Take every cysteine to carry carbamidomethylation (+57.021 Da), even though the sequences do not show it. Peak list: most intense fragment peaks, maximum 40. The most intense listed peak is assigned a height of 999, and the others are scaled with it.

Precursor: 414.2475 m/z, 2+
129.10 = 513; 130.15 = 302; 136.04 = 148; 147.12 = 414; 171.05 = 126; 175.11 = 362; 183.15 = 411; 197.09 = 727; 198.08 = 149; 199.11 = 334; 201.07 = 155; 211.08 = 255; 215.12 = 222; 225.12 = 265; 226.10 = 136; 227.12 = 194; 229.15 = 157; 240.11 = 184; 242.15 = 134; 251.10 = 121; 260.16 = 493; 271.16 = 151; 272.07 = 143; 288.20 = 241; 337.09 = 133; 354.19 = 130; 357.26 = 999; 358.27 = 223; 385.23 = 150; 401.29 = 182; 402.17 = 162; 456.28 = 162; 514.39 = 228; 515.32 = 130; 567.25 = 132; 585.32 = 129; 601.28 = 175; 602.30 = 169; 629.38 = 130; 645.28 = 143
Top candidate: ELEVPLK
Estimated probability: 0.99
Competing matches: -
PTMs: none | Calculated monoisotopic mass: 826.4800 Da | Error: +0.5 ppm | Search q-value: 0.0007 | Taxon: Trichodesmium erythraeum | Observed mass: 826.480 Da
Fragment matches: 129.10: y1-H2O, 147.12: y1, 215.12: a2, 225.12: b2-H2O, 242.15: y2-H2O, 260.16: y2, 354.19: b3-H2O, 357.26: y3, 358.27: y3 iso1, 456.28: y4, 585.32: y5

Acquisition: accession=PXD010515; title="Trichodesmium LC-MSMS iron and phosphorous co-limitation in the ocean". In terms of species, the sample is from Trichodesmium erythraeum IMS101. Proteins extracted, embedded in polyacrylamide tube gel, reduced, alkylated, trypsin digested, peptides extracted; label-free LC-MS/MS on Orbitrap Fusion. Recorded for this sample: strain: IMS101. The proteins underwent trypsin digestion. Mass spectrometer: Orbitrap Fusion. Fragment tolerance: 0.5 m/z.